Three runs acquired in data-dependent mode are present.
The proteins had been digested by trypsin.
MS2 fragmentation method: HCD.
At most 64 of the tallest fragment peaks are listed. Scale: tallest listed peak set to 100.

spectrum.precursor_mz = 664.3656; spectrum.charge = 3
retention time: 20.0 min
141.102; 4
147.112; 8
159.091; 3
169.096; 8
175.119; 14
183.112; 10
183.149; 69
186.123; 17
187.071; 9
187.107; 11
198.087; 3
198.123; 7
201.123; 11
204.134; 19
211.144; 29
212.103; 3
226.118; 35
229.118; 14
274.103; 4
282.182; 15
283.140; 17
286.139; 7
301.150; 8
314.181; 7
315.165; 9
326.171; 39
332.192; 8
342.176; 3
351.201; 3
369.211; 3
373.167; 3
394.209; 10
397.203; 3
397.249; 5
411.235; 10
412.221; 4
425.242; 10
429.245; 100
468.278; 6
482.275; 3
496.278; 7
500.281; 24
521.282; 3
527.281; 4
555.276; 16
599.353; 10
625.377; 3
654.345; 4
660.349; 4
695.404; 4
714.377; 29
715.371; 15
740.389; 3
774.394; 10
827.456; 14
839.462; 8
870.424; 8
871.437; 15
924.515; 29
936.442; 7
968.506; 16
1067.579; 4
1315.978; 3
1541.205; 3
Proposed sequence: LDGKPLASGEVPLDVAPQGK, probability 0.99
Calculated mass: 1990.0735 Da
Precursor mass error: +0.7 ppm
Bonds covered: 14 of 19
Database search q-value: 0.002
Specificity: one end was not made by the enzyme
Stretches of unproven order: L1-D2, K4-A7, S8-G9
Labelled peaks: 141.102 is AP-CO internal, 147.112 is y1, 169.096 is AP internal, 183.149 is PL-CO internal, 186.123 is y2-H2O, 187.071 is GE internal, 187.107 is y2-NH3, 198.123 is PQ-CO internal, 201.123 is a2, 204.134 is y2, 211.144 is PL internal, 226.118 is PQ internal, 229.118 is b2, 274.103 is SGE internal, 282.182 is PLA internal, 283.140 is PQG internal, 286.139 is b3, 301.150 is DGK internal, 314.181 is y3-H2O, 315.165 is y3-NH3, 326.171 is EVP internal, 332.192 is y3, 369.211 is PLAS internal, 397.203 is b4-NH3, 411.235 is y4-H2O, 412.221 is y4-NH3, 425.242 is VPLD internal, 429.245 is y4, 496.278 is PLDVA internal, 500.281 is y5, 555.276 is PLASGE internal, 599.353 is y6, 695.404 is b7, 714.377 is y7, 827.456 is y8, 839.462 is b9, 924.515 is y9, 968.506 is b10, 1067.579 is b11